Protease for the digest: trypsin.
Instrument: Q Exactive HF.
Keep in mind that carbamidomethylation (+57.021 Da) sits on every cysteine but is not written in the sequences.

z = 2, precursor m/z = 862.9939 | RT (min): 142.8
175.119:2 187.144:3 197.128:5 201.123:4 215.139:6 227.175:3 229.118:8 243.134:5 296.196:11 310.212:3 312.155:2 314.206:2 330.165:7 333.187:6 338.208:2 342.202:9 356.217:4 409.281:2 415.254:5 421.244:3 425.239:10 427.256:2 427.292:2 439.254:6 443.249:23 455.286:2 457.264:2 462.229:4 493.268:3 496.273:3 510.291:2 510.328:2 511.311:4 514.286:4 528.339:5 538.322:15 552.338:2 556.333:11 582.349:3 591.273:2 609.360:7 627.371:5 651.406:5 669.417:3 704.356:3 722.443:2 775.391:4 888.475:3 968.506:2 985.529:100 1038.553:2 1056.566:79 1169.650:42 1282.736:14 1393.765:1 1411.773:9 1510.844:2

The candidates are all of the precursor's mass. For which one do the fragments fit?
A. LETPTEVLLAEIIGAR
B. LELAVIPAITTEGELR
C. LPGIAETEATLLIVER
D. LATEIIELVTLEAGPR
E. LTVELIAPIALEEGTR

E = LTVELIAPIALEEGTR. b and y ions that find a matching peak: 2 for A, 5 for B, 1 for C, 1 for D and 19 for E.

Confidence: secure
Marked peaks:
175.119 y1
187.144 a2
197.128 b2-H2O
201.123 int. TV
215.139 b2
227.175 int. LI
229.118 int. VE
243.134 int. EL
296.196 b3-H2O
312.155 int. TVE-H2O
314.206 b3
330.165 int. TVE
333.187 y3
338.208 int. ELI-H2O
342.202 int. VEL
356.217 int. ELI
415.254 a4
425.239 b4-H2O
427.256 int. ELIA
443.249 b4
455.286 int. VELI
462.229 y4
493.268 y9 2+
528.339 a5
538.322 b5-H2O
556.333 b5
591.273 y5
651.406 b6-H2O
669.417 b6
704.356 y6
722.443 b7-H2O
775.391 y7
888.475 y8
968.506 y9-NH3
985.529 y9
1038.553 y10-H2O
1056.566 y10
1169.650 y11
1282.736 y12
1393.765 y13-H2O
1411.773 y13
1510.844 y14